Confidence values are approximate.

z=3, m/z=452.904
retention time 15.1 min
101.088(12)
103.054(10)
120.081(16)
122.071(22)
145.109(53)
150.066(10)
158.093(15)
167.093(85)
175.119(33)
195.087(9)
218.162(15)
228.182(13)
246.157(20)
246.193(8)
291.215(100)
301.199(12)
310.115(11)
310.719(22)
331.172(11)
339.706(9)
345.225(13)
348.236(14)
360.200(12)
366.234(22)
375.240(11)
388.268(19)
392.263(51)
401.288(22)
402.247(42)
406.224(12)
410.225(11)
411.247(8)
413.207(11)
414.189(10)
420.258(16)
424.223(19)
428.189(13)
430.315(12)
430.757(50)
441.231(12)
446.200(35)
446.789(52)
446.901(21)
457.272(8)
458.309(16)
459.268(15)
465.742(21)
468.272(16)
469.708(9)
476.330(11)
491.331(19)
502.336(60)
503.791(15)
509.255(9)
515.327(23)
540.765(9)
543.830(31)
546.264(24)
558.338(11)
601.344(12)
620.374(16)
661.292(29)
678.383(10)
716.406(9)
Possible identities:
1. (+144.10)-GAGTDDH(+57.02)TLIR	90%
Formula: C53[13C]3H93N18[15N]O20
Share of listed intensity explained: 22%
From protein: Annexin A5 (ANXA5, P08758)
Order not shown by the fragments: G1-D5
Peak identities: 175.119 -> y1 +R, 401.288 -> y3 +LI, 502.336 -> y4 +T, 406.224 -> y6++ +DH(+57.02), 546.264 -> b5, 661.292 -> b6 +D, 428.189 -> b7++ +H(+57.02), 158.093 -> y1-NH3, 339.706 -> y5-H2O++, 469.708 -> b8-H2O++, 446.901 -> precursor-H2O+++, 145.109 -> tag ion

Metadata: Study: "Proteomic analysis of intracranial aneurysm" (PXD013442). Source species: Homo sapiens. Sample conditions: material: brain vessel tissue; groups in itraq mix: control and three intracranial aneurysm subgroups (pooled). Protein digestion was performed with trypsin. Setup: LTQ Orbitrap, HCD.